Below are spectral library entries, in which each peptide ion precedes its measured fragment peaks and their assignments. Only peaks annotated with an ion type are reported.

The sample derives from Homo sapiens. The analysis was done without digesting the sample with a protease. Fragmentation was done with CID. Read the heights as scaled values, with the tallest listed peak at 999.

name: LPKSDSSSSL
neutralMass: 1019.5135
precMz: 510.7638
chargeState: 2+
mzs: [201.123, 211.144, 219.134, 436.212, 445.222, 454.223, 541.298, 715.364, 802.398, 810.385, 871.415, 889.424, 907.437]
intensities: [133, 139, 286, 468, 126, 999, 173, 374, 814, 639, 184, 366, 527]
label: ["y2-H2O", "b2", "y2", "b9-H2O^2", "b9^2", "y9^2", "b5", "b7", "b8", "y8", "b9-H2O", "b9", "y9"]
Probability correct: 0.99

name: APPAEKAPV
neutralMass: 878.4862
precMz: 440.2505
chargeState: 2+
mzs: [141.102, 169.097, 215.139, 266.150, 286.176, 337.187, 356.205, 381.711, 404.732, 414.271, 466.230, 497.272, 543.315, 614.351, 647.348, 665.362, 711.404]
intensities: [87, 179, 68, 18, 17, 22, 399, 40, 292, 15, 21, 38, 37, 48, 14, 70, 999]
label: ["a2", "b2", "y2", "b3", "y3", "b4", "y7^2", "b8^2", "y8^2", "y4", "b5", "int. PAEKA", "y5", "y6", "b7-H2O", "b7", "y7"]
Probability correct: 0.99

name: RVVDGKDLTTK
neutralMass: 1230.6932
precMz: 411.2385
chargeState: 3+
mzs: [129.102, 147.113, 186.124, 256.176, 319.193, 349.207, 355.245, 372.716, 376.707, 381.721, 385.711, 453.245, 462.293, 470.272, 527.293, 534.297, 577.319]
intensities: [31, 11, 19, 10, 10, 14, 23, 43, 13, 999, 28, 11, 33, 627, 24, 19, 123]
label: ["y1-H2O", "y1", "int. GK", "b2", "b6-H2O^2", "y3", "b3", "y7-H2O^2", "b7-H2O^2", "y7^2", "b7^2", "b4-NH3", "y4", "b4", "b5", "b10-H2O^2", "y5"]
Probability correct: 0.99

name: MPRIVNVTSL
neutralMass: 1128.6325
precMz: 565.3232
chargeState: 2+
mzs: [219.134, 320.181, 385.202, 447.255, 447.751, 456.260, 490.771, 499.775, 597.355, 711.395, 810.466, 911.514, 998.549, 999.550]
intensities: [362, 193, 62, 127, 63, 141, 615, 497, 241, 119, 795, 999, 65, 75]
label: ["y2", "y3", "b3", "b8-H2O^2", "b8-NH3^2", "b8^2", "b9-H2O^2", "b9^2", "b5", "b6", "b7", "b8", "b9", "b9+i"]
Probability correct: 0.99